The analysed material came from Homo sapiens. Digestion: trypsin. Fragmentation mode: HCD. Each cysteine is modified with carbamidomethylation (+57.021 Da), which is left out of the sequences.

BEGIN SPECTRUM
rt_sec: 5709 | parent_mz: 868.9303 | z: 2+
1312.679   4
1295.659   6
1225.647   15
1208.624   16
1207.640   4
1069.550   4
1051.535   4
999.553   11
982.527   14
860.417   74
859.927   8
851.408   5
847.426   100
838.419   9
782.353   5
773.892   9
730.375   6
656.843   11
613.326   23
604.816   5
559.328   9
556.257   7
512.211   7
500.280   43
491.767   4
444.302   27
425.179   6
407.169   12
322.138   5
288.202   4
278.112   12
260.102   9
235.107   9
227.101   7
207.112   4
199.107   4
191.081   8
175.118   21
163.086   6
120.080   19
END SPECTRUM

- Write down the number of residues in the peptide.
  Peptide length = 14 residues.

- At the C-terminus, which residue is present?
  Arginine, symbol R.

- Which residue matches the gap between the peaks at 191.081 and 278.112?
  Subtraction gives 87.031, which matches the residue mass of serine (S) (87.032).

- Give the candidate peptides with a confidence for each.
  (+43.01)-FSFSPEPTLEDIRR
How sure: confident

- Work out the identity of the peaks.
  immonium F	120.080
a1	163.086
y1	175.118
b1	191.081
int. PT	199.107
int. SF-CO	207.112
int. PE	227.101
int. SF	235.107
b2-H2O	260.102
b2	278.112
int. SFS	322.138
b3-H2O	407.169
b3	425.179
y3	444.302
y8-NH3^2+	491.767
y8^2+	500.280
b4	512.211
int. PTLED	556.257
y4	559.328
y10-NH3^2+	604.816
y10^2+	613.326
y11^2+	656.843
y12^2+	730.375
y13^2+	773.892
precursor-H2O^2+	859.927
precursor-NH3^2+	860.417
y8-NH3	982.527
y8	999.553
y10-H2O	1207.640
y10-NH3	1208.624
y10	1225.647
y11-NH3	1295.659
y11	1312.679

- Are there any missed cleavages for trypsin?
  Cleavage did not occur after R13; the total is 1.

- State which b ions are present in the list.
  b1, b2, b3 and b4.